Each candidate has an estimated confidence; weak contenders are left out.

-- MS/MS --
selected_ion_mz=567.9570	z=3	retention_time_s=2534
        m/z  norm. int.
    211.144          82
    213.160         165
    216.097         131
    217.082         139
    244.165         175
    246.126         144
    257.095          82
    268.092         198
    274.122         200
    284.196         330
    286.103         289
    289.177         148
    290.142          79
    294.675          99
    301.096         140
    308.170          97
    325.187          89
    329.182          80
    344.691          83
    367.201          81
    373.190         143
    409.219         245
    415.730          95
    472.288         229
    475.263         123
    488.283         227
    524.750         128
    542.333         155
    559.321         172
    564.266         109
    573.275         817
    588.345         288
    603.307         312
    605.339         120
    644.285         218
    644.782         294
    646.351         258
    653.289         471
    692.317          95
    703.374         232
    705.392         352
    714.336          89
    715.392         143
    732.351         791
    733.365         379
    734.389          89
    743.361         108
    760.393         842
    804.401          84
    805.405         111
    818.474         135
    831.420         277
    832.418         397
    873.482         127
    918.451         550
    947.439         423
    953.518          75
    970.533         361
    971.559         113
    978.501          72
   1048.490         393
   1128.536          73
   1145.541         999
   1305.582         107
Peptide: AIVIC[Carbamidomethyl]PTDEDLK[Carbamidomethyl]DR (80%); else AIVIC[Carbamidomethyl]PTDEDLKD[Carbamidomethyl]R (10%)
Positional isomers that this scan does not fully resolve.
Protein: Heterogeneous nuclear ribonucleoprotein U-like protein 1 (HNRNPUL1, Q9BUJ2)
Fragment ions (first sequence): 290.14 = y2, 475.26 = y3, 588.35 = y4, 294.68 = y4++, 703.37 = y5, 832.42 = y6, 947.44 = y7, 1048.49 = y8, 524.75 = y8++, 1145.54 = y9, 573.28 = y9++, 1305.58 = y10, 653.29 = y10++, 284.20 = b3, 564.27 = y9-H2O++, 644.29 = y10-H2O++, 644.78 = y10-NH3++, 373.19 = int. VIC[Carbamidomethyl]

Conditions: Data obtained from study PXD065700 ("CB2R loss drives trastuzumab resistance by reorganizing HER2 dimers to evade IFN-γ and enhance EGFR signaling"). Sample origin: Homo sapiens. Experimental condition: strain: HEK293T; material: cells; genotype: wild type. Enzyme: trypsin. Fragment spectra were generated by HCD and measured on Q Exactive.